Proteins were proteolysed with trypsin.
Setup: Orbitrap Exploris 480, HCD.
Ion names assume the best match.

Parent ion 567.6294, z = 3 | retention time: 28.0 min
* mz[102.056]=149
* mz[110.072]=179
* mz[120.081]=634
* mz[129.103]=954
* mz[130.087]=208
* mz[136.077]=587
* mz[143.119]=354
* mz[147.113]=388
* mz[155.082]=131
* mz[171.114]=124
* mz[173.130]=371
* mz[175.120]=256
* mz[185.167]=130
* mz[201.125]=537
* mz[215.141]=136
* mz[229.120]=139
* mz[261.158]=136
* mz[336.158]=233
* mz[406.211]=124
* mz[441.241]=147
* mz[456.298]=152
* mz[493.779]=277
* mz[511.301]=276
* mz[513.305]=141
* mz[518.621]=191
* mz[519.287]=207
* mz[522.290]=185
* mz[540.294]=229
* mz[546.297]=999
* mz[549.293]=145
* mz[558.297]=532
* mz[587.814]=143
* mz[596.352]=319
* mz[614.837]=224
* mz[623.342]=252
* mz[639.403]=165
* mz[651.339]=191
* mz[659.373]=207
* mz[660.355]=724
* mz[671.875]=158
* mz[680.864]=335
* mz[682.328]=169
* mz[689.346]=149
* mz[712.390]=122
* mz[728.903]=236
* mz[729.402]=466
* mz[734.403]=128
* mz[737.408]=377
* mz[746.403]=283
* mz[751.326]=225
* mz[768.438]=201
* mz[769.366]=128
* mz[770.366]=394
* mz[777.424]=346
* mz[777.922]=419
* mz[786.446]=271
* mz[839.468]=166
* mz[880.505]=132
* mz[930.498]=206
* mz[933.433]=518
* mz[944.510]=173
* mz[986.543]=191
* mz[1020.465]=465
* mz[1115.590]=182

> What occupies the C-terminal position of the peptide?
Lysine, symbol K.

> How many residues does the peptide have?
It has 14 residues.

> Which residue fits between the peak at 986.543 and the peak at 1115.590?
Spacing 129.047 -> glutamate (E), residue mass 129.043.

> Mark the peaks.
147.113 y1 +K, 511.301 y4 +HNL, 639.403 y5 +K, 768.438 y6 +E, 839.468 y7 +A, 986.543 y8 +F, 493.779 y8(2+), 1115.590 y9 +E, 558.297 y9(2+), 614.837 y10(2+) +I, 728.903 y12(2+) +DL, 777.424 y13(2+) +P, 518.621 y13(3+), 933.433 b8, 129.103 y1-H2O, 130.087 y1-NH3, 549.293 y9-H2O(2+), 651.339 b6-CH4SO, 769.366 b13-NH3(2+), 546.297 p-CH4SO(3+), 102.056 immonium E, 110.072 immonium H, 120.081 immonium F, 777.922 y13(2+)+i

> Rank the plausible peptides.
M[+15.9949]PDLIEFAEKHNLK
Assignment confidence: 99%